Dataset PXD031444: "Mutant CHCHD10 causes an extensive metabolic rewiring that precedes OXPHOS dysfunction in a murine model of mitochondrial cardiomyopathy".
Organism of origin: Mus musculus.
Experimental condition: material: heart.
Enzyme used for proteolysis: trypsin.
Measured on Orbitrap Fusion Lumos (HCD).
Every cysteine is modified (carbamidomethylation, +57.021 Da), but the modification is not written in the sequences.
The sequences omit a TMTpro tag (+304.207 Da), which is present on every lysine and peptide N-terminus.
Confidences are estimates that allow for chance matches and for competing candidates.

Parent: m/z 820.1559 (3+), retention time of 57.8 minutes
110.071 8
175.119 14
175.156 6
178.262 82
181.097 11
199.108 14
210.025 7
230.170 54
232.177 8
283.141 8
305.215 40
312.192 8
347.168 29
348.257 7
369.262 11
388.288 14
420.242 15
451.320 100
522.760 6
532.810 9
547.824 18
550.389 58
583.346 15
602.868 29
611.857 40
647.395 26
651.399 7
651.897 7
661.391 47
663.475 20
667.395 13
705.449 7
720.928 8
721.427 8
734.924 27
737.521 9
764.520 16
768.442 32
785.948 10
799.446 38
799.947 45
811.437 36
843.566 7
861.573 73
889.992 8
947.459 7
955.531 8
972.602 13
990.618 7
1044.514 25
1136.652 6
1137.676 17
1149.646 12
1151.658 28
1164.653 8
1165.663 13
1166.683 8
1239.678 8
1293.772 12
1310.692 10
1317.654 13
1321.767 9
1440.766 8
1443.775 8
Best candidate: DNKQAGVFEPTIVK (99%)
Chemical formula: C93[13C]21H187N21[15N]6O31
Monoisotopic mass: 2457.4413 Da
Precursor mass error: +1.9 ppm
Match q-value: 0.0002
From protein: T-complex protein 1 subunit alpha (Tcp1, P11983)
Position in protein: 497-510
Measured neutral mass: 2457.446 Da
Residues whose order the peaks leave open: N2-Q4
What each peak is:
181.097 → int(PT-H2O)
199.108 → int(PT)
305.215 → intact tag
312.192 → int(PTI)
420.242 → b1
451.320 → y1
547.824 → b4^2+
550.389 → y2
583.346 → b5^2+
611.857 → b6^2+
647.395 → y9^2+
661.391 → b7^2+
663.475 → y3
734.924 → b8^2+
764.520 → y4
799.446 → b9^2+
799.947 → b9^2+ M+1
843.566 → y5-H2O
861.573 → y5
972.602 → y6-H2O
990.618 → y6
1137.676 → y7
1293.772 → y9
1321.767 → b7